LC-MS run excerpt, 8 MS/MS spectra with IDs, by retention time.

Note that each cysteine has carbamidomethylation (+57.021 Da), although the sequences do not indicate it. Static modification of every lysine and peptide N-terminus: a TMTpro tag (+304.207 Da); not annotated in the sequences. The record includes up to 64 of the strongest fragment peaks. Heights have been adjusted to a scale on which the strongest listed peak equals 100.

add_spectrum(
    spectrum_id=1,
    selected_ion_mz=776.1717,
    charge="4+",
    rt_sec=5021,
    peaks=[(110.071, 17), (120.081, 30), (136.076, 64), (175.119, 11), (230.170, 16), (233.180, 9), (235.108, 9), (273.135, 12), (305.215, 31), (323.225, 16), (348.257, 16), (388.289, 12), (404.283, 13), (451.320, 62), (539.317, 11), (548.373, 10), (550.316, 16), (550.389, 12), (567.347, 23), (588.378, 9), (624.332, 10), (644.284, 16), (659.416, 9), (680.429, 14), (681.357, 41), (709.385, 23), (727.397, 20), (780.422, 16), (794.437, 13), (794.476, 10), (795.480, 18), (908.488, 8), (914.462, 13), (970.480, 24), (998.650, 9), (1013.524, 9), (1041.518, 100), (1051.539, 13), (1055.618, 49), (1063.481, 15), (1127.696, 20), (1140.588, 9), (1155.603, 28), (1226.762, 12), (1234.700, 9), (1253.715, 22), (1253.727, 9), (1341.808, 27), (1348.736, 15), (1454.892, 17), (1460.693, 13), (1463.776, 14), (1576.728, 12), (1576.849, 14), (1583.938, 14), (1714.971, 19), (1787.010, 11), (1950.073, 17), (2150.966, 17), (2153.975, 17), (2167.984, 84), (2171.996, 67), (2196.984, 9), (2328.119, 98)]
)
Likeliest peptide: SFSTADGAIYAMEINVEKDK [probable, 90%]
Annotation: 120.081 -> Imm-F; 136.076 -> Imm-Y; 305.215 -> cleaved tag; 451.320 -> y1+; 539.317 -> b2+; 709.385 -> b4-H2O+; 727.397 -> b4+; 780.422 -> b5-H2O+; 970.480 -> b7+; 998.650 -> y3+; 1013.524 -> a8+; 1041.518 -> b8+; 1127.696 -> y4+; 1226.762 -> y5+

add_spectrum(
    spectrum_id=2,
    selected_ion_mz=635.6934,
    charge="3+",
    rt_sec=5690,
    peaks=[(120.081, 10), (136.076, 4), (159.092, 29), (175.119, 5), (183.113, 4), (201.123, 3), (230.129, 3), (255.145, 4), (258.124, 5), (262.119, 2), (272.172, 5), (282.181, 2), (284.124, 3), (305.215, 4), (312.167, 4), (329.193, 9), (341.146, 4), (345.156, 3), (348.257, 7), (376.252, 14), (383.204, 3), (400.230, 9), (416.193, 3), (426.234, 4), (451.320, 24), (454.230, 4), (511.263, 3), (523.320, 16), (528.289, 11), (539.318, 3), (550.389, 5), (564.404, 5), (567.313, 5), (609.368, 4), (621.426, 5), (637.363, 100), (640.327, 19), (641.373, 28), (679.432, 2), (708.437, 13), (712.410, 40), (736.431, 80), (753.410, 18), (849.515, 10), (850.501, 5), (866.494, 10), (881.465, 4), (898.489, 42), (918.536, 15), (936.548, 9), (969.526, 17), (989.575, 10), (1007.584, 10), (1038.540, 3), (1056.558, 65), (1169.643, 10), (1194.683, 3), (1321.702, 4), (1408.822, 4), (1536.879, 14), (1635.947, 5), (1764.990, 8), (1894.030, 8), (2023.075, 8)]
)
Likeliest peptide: AFNVISAWALQAGPR [secure, 99%]
Annotation: 120.081 -> Imm-F; 159.092 -> Imm-W; 175.119 -> y1+; 183.113 -> int. IS-H2O; 201.123 -> int. IS; 230.129 -> int. AW-CO; 255.145 -> y2-NH3+; 258.124 -> int. AW; 262.119 -> int. FN; 272.172 -> y2+; 305.215 -> cleaved tag; 312.167 -> y3-NH3+; 329.193 -> y3+; 345.156 -> int. SAW; 348.257 -> a1+; 376.252 -> b1+; 383.204 -> y4-NH3+; 400.230 -> y4+; 416.193 -> int. SAWA; 511.263 -> y5-NH3+; 523.320 -> b2+; 528.289 -> y5+; 609.368 -> a3+; 637.363 -> b3+; 641.373 -> y6+; 708.437 -> a4+; 712.410 -> y7+; 736.431 -> b4+; 849.515 -> b5+; 881.465 -> y8-NH3+; 898.489 -> y8+; 918.536 -> b6-H2O+; 936.548 -> b6+; 969.526 -> y9+; 989.575 -> b7-H2O+; 1007.584 -> b7+; 1038.540 -> y10-H2O+; 1056.558 -> y10+; 1169.643 -> y11+

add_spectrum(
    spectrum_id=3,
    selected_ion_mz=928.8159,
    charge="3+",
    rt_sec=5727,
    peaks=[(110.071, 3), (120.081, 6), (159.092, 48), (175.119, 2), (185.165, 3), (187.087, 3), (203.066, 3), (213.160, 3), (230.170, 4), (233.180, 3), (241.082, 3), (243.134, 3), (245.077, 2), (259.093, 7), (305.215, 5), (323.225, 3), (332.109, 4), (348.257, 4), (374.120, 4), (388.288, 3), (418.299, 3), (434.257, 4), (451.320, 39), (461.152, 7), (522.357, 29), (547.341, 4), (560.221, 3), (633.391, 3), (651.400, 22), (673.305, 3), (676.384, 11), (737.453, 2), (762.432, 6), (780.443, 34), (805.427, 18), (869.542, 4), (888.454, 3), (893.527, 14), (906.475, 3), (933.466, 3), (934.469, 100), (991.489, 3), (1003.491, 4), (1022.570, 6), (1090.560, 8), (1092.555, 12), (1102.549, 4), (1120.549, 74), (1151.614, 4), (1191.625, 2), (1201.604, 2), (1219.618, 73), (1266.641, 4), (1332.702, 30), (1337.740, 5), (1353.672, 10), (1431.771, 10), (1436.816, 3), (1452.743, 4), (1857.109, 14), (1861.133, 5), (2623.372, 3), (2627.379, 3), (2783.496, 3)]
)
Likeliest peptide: ELEEEWVIVSDEEIEEAK [secure, 99%]
Annotation: 159.092 -> Imm-W; 185.165 -> int. VI-CO; 203.066 -> int. SD; 213.160 -> int. VI; 241.082 -> int. EE-H2O; 243.134 -> int. LE; 245.077 -> int. DE; 259.093 -> int. EE; 305.215 -> cleaved tag; 332.109 -> int. SDE; 374.120 -> int. DEE; 434.257 -> b1+; 451.320 -> y1+; 461.152 -> int. SDEE; 522.357 -> y2+; 547.341 -> b2+; 633.391 -> y3-H2O+; 651.400 -> y3+; 676.384 -> b3+; 762.432 -> y4-H2O+; 780.443 -> y4+; 805.427 -> b4+; 893.527 -> y5+; 906.475 -> a5+; 934.469 -> b5+; 1022.570 -> y6+; 1092.555 -> a6+; 1120.549 -> b6+; 1151.614 -> y7+; 1191.625 -> a7+; 1201.604 -> b7-H2O+; 1219.618 -> b7+; 1266.641 -> y8+; 1332.702 -> b8+; 1353.672 -> y9+; 1431.771 -> b9+; 1452.743 -> y10+

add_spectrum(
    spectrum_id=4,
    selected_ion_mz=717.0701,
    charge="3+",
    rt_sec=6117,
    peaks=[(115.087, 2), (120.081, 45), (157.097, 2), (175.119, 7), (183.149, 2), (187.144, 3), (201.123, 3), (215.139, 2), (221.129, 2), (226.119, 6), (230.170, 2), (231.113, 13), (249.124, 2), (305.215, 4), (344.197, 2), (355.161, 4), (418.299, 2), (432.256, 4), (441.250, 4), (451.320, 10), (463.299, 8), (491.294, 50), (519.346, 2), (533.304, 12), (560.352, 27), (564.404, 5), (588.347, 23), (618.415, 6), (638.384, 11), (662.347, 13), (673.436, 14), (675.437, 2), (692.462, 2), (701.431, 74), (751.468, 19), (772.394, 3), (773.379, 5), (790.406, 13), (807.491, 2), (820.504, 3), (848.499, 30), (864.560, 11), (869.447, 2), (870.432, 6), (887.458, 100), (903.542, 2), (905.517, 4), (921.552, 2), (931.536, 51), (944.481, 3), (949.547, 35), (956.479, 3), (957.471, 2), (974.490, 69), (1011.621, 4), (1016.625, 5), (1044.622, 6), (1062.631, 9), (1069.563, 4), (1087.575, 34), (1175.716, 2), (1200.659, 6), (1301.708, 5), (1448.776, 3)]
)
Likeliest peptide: WPIFTLLSPQETGSIR [secure, 99%]
Annotation: 120.081 -> Imm-F; 175.119 -> y1+; 187.144 -> int. TL-CO; 201.123 -> int. LS; 215.139 -> int. TL; 221.129 -> int. FT-CO; 226.119 -> int. PQ; 231.113 -> int. FT-H2O; 249.124 -> int. FT; 305.215 -> cleaved tag; 355.161 -> int. PQE; 432.256 -> y4+; 463.299 -> a1+; 491.294 -> b1+; 533.304 -> y5+; 560.352 -> a2+; 588.347 -> b2+; 662.347 -> y6+; 673.436 -> a3+; 701.431 -> b3+; 772.394 -> y7-H2O+; 773.379 -> y7-NH3+; 790.406 -> y7+; 820.504 -> a4+; 848.499 -> b4+; 869.447 -> y8-H2O+; 870.432 -> y8-NH3+; 887.458 -> y8+; 921.552 -> a5+; 931.536 -> b5-H2O+; 949.547 -> b5+; 956.479 -> y9-H2O+; 957.471 -> y9-NH3+; 974.490 -> y9+; 1044.622 -> b6-H2O+; 1062.631 -> b6+; 1069.563 -> y10-H2O+; 1087.575 -> y10+; 1175.716 -> b7+; 1200.659 -> y11+; 1301.708 -> y12+; 1448.776 -> y13+
Another precursor seems to contribute: SVFIIFFQGDQLK (3+, m/z 717.42): 451.320 -> y1+; 564.404 -> y2+; 638.384 -> b3+; 692.462 -> y3+; 751.468 -> b4+; 807.491 -> y4+; 1011.621 -> b6+

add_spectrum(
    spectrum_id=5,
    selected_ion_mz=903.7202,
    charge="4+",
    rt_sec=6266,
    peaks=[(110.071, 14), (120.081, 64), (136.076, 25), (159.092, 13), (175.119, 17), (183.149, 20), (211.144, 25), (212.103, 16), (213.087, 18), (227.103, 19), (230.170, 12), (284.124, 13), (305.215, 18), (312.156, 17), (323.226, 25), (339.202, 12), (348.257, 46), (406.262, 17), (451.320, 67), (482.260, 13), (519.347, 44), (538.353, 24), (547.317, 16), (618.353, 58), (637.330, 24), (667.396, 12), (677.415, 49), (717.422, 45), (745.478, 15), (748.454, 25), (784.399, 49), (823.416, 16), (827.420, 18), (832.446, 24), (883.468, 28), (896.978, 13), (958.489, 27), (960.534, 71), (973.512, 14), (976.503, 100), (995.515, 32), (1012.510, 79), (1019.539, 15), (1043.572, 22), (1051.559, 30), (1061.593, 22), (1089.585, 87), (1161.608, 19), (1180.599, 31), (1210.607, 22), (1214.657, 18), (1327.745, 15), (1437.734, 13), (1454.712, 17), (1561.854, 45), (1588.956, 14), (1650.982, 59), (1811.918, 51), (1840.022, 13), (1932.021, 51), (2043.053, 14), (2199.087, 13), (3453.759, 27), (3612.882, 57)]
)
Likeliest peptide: TACFVEPAPDVVAVLDSVVQGTGPACESK [probable, 90%]
Annotation: 120.081 -> Imm-F; 284.124 -> int. APD; 305.215 -> cleaved tag; 312.156 -> int. PDV; 406.262 -> b1+; 451.320 -> y1+; 482.260 -> int. PDVVA; 538.353 -> y2+; 637.330 -> b3+; 667.396 -> y3+; 784.399 -> b4+; 827.420 -> y4+; 883.468 -> b5+; 995.515 -> y6+; 1012.510 -> b6+; 1180.599 -> b8+; 1210.607 -> y9+; 1437.734 -> y11+

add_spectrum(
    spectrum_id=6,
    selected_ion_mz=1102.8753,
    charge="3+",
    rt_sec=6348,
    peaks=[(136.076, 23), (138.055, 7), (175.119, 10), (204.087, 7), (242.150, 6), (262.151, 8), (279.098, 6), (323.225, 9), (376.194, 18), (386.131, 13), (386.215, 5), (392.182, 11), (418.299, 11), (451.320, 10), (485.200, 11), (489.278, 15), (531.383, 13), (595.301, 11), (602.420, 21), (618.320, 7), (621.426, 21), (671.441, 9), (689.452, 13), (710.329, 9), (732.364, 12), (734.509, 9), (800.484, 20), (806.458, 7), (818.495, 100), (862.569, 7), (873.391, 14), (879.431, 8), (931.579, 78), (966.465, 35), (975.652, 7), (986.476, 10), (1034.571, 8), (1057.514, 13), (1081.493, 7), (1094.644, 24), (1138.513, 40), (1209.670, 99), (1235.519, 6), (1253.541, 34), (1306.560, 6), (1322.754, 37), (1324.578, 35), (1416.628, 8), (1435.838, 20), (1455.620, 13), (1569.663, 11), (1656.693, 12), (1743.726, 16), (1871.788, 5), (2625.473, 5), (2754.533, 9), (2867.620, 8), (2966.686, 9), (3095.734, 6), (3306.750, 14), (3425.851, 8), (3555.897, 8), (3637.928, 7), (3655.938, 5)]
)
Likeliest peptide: LLASEIYDILQSSNMADGDSFNEINSR [secure, 99%]
Annotation: 136.076 -> Imm-Y; 175.119 -> y1+; 242.150 -> int. LQ; 262.151 -> y2+; 279.098 -> int. YD; 376.194 -> y3+; 392.182 -> int. IYD; 418.299 -> b1+; 489.278 -> y4+; 531.383 -> b2+; 602.420 -> b3+; 618.320 -> y5+; 671.441 -> b4-H2O+; 689.452 -> b4+; 732.364 -> y6+; 800.484 -> b5-H2O+; 818.495 -> b5+; 879.431 -> y7+; 931.579 -> b6+; 966.465 -> y8+; 1081.493 -> y9+; 1094.644 -> b7+; 1138.513 -> y10+; 1209.670 -> b8+; 1235.519 -> y11-H2O+; 1253.541 -> y11+; 1306.560 -> y12-H2O+; 1322.754 -> b9+; 1324.578 -> y12+; 1435.838 -> b10+; 1455.620 -> y13+; 1569.663 -> y14+; 1656.693 -> y15+; 1743.726 -> y16+; 1871.788 -> y17+

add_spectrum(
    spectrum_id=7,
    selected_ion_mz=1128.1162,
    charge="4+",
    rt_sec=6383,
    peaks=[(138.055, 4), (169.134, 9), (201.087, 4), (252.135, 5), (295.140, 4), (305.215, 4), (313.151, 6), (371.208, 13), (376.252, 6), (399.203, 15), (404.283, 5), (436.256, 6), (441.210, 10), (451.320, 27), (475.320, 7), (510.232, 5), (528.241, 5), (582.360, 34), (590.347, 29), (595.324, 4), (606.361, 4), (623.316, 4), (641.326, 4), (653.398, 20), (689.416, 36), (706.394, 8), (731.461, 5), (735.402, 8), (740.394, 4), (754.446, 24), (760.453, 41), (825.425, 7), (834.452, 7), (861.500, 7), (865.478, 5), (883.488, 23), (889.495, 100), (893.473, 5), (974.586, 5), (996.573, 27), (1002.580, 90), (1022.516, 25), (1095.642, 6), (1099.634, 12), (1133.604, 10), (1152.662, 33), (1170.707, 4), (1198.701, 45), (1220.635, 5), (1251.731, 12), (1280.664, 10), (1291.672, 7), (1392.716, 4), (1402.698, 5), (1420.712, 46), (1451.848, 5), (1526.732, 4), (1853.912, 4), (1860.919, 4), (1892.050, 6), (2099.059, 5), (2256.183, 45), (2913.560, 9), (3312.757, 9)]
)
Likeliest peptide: AVDVAELPVPPGFPPIQGLESAEPSQQSLVGVLETAMK [secure, 99%]
Annotation: 201.087 -> int. AE; 252.135 -> int. PPG; 295.140 -> int. PSQ-H2O; 305.215 -> cleaved tag; 313.151 -> int. PSQ; 376.252 -> b1+; 399.203 -> int. PPGF; 436.256 -> int. PPIQ; 441.210 -> int. PSQQ; 451.320 -> y1+; 475.320 -> b2+; 528.241 -> int. PSQQS; 582.360 -> y2+; 590.347 -> b3+; 595.324 -> int. PVPPGF; 606.361 -> int. PPIQGL; 641.326 -> int. PSQQSL; 653.398 -> y3+; 689.416 -> b4+; 754.446 -> y4+; 760.453 -> b5+; 861.500 -> a6+; 865.478 -> y5-H2O+; 883.488 -> y5+; 889.495 -> b6+; 974.586 -> a7+; 996.573 -> y6+; 1002.580 -> b7+; 1095.642 -> y7+; 1099.634 -> b8+; 1152.662 -> y8+; 1170.707 -> a9+; 1198.701 -> b9+; 1251.731 -> y9+; 1451.848 -> y11+; 1892.050 -> y15+; 2913.560 -> y25+

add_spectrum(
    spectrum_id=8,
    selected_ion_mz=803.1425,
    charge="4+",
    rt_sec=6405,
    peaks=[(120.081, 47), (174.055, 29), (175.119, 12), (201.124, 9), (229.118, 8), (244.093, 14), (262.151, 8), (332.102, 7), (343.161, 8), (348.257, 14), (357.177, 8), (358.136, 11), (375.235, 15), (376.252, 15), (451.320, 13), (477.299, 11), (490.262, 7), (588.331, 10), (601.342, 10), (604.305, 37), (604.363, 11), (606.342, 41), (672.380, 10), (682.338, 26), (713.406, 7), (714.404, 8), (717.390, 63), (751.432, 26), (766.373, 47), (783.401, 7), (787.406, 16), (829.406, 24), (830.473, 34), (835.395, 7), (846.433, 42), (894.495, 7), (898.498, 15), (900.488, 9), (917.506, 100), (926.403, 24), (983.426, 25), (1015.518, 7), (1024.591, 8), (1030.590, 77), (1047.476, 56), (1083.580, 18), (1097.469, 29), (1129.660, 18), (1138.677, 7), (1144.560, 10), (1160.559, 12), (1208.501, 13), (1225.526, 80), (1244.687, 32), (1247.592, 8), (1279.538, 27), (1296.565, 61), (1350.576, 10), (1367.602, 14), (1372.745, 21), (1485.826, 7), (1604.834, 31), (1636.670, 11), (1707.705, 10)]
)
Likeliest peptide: ATECCGNQAAGNDALQDVLSLLNDLSR [secure, 99%]
Annotation: 175.119 -> y1+; 201.124 -> int. LS; 229.118 -> int. DL; 244.093 -> int. QD; 262.151 -> y2+; 332.102 -> int. CGN; 343.161 -> int. QDV; 348.257 -> a1+; 357.177 -> int. LQD; 358.136 -> int. AGND; 375.235 -> y3+; 376.252 -> b1+; 477.299 -> b2+; 490.262 -> y4+; 588.331 -> b3-H2O+; 604.305 -> y5+; 606.342 -> b3+; 717.390 -> y6+; 766.373 -> b4+; 830.473 -> y7+; 900.488 -> y8-NH3+; 917.506 -> y8+; 926.403 -> b5+; 983.426 -> b6+; 1030.590 -> y9+; 1097.469 -> b7+; 1129.660 -> y10+; 1208.501 -> b8-NH3+; 1225.526 -> b8+; 1244.687 -> y11+; 1279.538 -> b9-NH3+; 1296.565 -> b9+; 1350.576 -> b10-NH3+; 1367.602 -> b10+; 1372.745 -> y12+; 1485.826 -> y13+; 1636.670 -> b13-NH3+; 1707.705 -> b14-NH3+
Another precursor seems to contribute: VAEFFQGVDVIVNASSVEDIDAGAIGQR (4+, m/z 803.42): 601.342 -> y6+; 604.363 -> b3+; 672.380 -> y7+; 751.432 -> b4+; 787.406 -> y8+; 898.498 -> b5+; 1015.518 -> y10+; 1083.580 -> b7+; 1144.560 -> y11+

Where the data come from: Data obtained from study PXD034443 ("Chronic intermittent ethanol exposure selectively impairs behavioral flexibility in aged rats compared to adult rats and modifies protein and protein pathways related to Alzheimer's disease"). The sample was prepared from Rattus norvegicus. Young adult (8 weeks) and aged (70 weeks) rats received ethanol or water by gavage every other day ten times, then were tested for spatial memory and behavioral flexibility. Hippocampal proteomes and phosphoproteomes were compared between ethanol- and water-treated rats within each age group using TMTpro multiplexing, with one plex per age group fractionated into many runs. The proteins underwent trypsin digestion. Instrument used: Q Exactive HF.